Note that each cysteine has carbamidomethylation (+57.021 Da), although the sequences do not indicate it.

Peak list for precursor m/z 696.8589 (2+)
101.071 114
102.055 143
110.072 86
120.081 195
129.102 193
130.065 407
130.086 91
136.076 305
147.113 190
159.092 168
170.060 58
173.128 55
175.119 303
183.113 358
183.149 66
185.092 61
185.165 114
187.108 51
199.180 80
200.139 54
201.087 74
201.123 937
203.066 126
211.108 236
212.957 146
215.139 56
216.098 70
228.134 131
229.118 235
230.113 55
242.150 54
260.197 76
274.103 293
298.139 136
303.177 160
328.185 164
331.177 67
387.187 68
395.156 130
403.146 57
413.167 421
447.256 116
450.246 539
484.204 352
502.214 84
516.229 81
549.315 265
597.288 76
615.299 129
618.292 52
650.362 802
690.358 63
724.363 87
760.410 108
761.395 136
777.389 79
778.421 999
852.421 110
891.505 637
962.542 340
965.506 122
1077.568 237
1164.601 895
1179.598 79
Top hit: EVSDALQTVFQR
Match confidence: high, 99%
Other candidates: none
Modifications: none
Chemical formula: C60H97N17O21
Theoretical neutral mass: 1391.7045 Da
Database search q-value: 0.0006
From protein: Uncharacterized protein At1g47420, mitochondrial-like (LOC104232063, A0A1U7WU74)
Protein positions: 167-178
Precursor neutral mass: 1391.703 Da
Order not fixed by the main ion series: E1-V2
Peak assignments: 101.071 = Imm-Q; 102.055 = a1; 120.081 = Imm-F; 175.119 = y1; 187.108 = internal VS; 201.123 = a2; 203.066 = internal SD; 211.108 = b2-H2O; 229.118 = b2; 230.113 = internal QT; 242.150 = internal LQ; 274.103 = internal SDA; 298.139 = b3-H2O; 303.177 = y2; 387.187 = internal SDAL; 413.167 = b4-H2O; 450.246 = y3; 484.204 = b5-H2O; 502.214 = b5; 549.315 = y4; 597.288 = b6-H2O; 615.299 = b6; 650.362 = y5; 760.410 = y6-H2O; 761.395 = y6-NH3; 778.421 = y6; 891.505 = y7; 962.542 = y8; 1077.568 = y9; 1164.601 = y10

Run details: The sample was obtained from Nicotiana benthamiana. The sample: material: leaf; extract: streptavidin-enriched biotinylated proteins; treatment: biotin labelling; method: Q Exactive HF, top7; pooled peak list. Digest: trypsin. Fragments with a clear isotope pattern were recalculated as singly charged ions.